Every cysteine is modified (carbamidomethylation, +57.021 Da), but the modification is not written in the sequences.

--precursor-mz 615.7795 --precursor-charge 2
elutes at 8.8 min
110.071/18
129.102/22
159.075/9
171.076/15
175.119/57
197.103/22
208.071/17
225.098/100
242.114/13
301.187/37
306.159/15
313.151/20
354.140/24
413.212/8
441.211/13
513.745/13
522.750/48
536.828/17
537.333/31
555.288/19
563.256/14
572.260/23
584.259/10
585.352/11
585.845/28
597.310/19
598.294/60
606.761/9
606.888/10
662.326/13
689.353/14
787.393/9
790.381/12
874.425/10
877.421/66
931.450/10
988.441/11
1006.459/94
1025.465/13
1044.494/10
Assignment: SHESQVQEMR
Posterior probability: 99%
Alternative assignments: none in contention
Modifications: none
Chemical formula: C48H79N17O19S
Explained intensity: 49%
Cleavages seen: 8 of 9
Protein match: Myosin-11 (MYH11, A0A3Q1LWN6)
Position in protein: 1196-1205
Protein's organism: Bos taurus
Observed mass: 1229.544 Da
Order not fixed by the main ion series: Q7-E8
Fragment assignments: imm(H) 110.071, y1+ 175.119, a2+ 197.103, b2+ 225.098, y2+ 306.159, b3+ 354.140, y4+ 563.256, y9++ 572.260, y5+ 662.326, y6+ 790.381, y7+ 877.421, y8-H2O+ 988.441, y8+ 1006.459

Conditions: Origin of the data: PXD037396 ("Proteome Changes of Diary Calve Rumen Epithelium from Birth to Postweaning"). Sample species: Bos taurus. Conditions of this sample: strain: Holstein; material: rumen epithelium. Protein digestion was performed with trypsin. Which instrument and fragmentation? Q Exactive HF and HCD.